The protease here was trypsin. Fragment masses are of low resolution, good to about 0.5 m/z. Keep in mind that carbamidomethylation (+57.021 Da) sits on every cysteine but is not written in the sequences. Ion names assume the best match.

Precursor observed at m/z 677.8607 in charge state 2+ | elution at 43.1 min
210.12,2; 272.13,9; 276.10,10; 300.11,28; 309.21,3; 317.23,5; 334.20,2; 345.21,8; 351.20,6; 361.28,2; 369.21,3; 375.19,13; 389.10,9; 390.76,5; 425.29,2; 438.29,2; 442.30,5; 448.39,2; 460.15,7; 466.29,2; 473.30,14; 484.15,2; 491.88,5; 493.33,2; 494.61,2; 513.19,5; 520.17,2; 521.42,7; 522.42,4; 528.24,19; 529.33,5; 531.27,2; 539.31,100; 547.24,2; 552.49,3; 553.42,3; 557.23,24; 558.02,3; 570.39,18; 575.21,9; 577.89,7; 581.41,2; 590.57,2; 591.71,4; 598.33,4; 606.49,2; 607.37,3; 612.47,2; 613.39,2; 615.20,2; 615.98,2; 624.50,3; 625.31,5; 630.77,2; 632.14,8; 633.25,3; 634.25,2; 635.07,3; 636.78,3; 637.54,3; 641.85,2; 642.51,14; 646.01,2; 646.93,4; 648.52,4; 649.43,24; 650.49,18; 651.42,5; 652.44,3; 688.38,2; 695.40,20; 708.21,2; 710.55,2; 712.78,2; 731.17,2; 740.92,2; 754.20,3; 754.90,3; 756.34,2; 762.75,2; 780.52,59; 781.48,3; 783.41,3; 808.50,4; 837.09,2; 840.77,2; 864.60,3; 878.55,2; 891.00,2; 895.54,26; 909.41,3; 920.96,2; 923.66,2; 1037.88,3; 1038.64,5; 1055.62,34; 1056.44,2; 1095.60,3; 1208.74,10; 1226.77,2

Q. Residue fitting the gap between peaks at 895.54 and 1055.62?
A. Delta = 160.08; match: cysteine (C) with carbamidomethylation (residue mass 160.03).

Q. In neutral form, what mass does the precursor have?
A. M = (m/z − 1.00728) × 2 = 1353.707 Da.

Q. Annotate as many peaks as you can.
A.
mz,ion
317.23,y3
473.30,y4
570.39,y5
780.52,y7
390.76,y7 2+
895.54,y8
1055.62,y9
528.24,y9 2+
300.11,b3
460.15,b4
575.21,b5
1095.60,b10
649.43,y6-H2O
557.23,b5-H2O
539.31,b10-H2O 2+
272.13,a3
547.24,a5
1208.74,b11 or y11-NH3
781.48,y7 isotope
1056.44,y9 isotope

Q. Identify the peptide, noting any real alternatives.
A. (+27.99)-TAVCDIPPRGLK
Match confidence: fairly high

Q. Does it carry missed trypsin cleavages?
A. After R9; 1 in total.

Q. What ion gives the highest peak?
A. m/z 539.31 is assigned as b10-H2O 2+, that is, the first 10 residues (TAVCDIPPRG), charge 2+ after loss of water.